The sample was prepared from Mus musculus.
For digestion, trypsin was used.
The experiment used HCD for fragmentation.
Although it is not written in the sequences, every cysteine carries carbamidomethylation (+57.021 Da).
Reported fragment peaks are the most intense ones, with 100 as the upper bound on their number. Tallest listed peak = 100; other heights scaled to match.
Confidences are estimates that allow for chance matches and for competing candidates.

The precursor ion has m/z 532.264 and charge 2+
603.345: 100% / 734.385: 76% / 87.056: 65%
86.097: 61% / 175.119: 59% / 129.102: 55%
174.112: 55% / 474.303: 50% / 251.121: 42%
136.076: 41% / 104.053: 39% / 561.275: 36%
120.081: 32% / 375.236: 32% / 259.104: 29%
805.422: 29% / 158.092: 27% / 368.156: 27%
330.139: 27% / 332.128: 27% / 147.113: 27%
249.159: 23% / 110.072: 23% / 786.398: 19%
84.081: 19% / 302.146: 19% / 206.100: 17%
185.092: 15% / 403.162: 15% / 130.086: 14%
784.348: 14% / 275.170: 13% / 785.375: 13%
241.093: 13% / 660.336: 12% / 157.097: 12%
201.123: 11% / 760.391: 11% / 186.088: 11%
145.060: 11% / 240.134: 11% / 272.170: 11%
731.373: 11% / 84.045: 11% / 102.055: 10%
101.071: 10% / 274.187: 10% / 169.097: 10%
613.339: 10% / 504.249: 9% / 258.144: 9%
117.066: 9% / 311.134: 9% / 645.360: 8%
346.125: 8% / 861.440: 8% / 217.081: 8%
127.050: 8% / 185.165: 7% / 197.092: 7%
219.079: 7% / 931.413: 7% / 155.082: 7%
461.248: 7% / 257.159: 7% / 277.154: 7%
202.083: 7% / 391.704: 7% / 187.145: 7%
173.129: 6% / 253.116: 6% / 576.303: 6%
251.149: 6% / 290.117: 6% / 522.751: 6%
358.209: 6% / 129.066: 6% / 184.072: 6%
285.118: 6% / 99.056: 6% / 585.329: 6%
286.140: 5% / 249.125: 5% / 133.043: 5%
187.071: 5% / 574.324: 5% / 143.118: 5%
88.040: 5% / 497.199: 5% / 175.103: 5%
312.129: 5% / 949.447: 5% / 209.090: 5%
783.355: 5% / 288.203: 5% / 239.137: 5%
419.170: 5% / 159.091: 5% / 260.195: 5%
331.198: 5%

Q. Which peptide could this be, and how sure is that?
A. GSNAMEVTVR
Match confidence: 99%

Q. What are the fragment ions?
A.
- E-H2O immonium, 84.05
- N immonium, 87.06
- E immonium, 102.06
- M immonium, 104.05
- a2, 117.07
- b2-H2O, 127.05
- b2, 145.06
- y1-NH3, 158.09
- y1, 175.12
- b3-H2O, 241.09
- y2-NH3, 257.16
- b3, 259.10
- y2, 274.19
- a4, 302.15
- b4-H2O, 312.13
- b4, 330.14
- int AME, 332.13
- y3-NH3, 358.21
- y3, 375.24
- y4, 474.30
- y5-H2O, 585.33
- y5, 603.35
- y6, 734.39
- y7, 805.42

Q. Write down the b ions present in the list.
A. b2, b3 and b4.

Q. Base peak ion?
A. The ion y5 gives the peak at m/z 603.345; it corresponds to the last 5 residues (EVTVR), charge 1+.

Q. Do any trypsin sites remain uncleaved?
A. None.

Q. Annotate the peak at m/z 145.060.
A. The ion at m/z 145.060 is b2, corresponding to the first 2 residues (GS), charge 1+.